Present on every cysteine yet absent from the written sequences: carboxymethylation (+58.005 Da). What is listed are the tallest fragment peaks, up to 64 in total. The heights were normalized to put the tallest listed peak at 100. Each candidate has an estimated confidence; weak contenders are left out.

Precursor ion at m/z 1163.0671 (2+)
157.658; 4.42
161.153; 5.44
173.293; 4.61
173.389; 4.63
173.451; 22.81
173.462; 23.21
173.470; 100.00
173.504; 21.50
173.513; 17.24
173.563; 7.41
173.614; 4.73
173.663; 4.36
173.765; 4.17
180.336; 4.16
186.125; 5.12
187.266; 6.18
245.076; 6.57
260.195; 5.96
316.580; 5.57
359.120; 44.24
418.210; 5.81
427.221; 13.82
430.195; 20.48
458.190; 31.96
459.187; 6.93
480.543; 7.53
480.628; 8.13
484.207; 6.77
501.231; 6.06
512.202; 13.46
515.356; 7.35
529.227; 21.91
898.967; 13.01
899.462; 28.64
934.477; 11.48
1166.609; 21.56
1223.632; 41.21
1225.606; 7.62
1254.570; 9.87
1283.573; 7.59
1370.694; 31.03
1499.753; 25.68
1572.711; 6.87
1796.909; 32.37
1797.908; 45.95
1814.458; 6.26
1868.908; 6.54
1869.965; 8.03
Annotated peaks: 260.20: y2, 515.36: y5, 1166.61: y10, 1223.63: y11, 1370.69: y12, 1499.75: y13, 1796.91: y16, 898.97: y16²⁺, 934.48: y17²⁺, 245.08: b2, 359.12: b3, 458.19: b4, 529.23: b5, 512.20: b5-NH3, 430.20: a4, 501.23: a5, 427.22: PTVE internal, 1797.91: y16 iso1
Peptide matches:
1. DENVAPTVEFGPEYFDGVVIK (0.99)
Modifications: none
Elemental formula: C107H157N23O35
Mass error: -0.7 ppm
Matched intensity: 52%
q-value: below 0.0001
Neutral mass: 2324.120 Da

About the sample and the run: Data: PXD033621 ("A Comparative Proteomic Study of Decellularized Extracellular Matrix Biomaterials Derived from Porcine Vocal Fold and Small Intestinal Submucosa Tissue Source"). The sample is from Sus scrofa. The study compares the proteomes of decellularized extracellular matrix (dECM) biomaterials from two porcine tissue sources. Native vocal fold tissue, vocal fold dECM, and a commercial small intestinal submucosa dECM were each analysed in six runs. Vocal fold dECM made by NaCl lysis, nuclease and isopropanol washes, then cryomilling. Lysates run as a single stacking gel band, reduced with DTT, alkylated with iodoacetic acid, trypsin digested. Nano-LC C18 3 h gradient, Orbitrap Fusion, HCD top speed. Sample conditions: material: vocal fold; treatment: native (not decellularized). The proteins had been digested by trypsin. Acquired on Orbitrap Fusion.